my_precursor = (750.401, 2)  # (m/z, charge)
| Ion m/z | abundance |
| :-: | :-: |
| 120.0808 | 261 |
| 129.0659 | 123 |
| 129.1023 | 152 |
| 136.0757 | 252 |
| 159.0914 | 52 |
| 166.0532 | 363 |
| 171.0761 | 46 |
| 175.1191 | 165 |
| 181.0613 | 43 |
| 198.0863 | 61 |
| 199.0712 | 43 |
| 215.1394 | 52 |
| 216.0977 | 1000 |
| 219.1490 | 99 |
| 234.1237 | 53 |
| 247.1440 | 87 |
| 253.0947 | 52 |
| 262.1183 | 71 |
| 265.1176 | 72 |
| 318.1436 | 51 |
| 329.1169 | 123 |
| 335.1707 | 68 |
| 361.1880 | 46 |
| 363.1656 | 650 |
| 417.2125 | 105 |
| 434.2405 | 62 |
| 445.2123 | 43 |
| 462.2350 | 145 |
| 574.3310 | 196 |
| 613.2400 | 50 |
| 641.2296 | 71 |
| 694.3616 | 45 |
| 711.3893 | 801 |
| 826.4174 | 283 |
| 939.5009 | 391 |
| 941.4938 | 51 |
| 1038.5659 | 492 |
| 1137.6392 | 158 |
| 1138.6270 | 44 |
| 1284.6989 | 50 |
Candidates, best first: {"TNFVVIDHGQTLR": 0.99}
Elemental formula: C66H106N20O20
Monoisotopic mass: 1498.7892 Da
Specificity: one end was not made by the enzyme
Ions assigned: immonium F 120.08; y(1)+ 175.12; b(2)-H2O+ 198.09; b(2)-NH3+ 199.07; internal TL 215.14; b(2)+ 216.10; internal FV-CO 219.15; internal NF-CO 234.12; internal FV 247.14; internal DH 253.09; internal NF 262.12; a(3)+ 335.17; internal NFV 361.19; b(3)+ 363.17; a(4)+ 434.24; b(4)-NH3+ 445.21; b(4)+ 462.24; y(5)+ 574.33; y(6)-NH3+ 694.36; y(6)+ 711.39; y(7)+ 826.42; y(8)+ 939.50; y(9)+ 1038.57; y(10)+ 1137.64; y(11)+ 1284.70

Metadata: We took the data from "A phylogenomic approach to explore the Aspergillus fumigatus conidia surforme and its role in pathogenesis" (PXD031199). Protein cleavage by trypsin. The mass spectrometer was Q Exactive HF.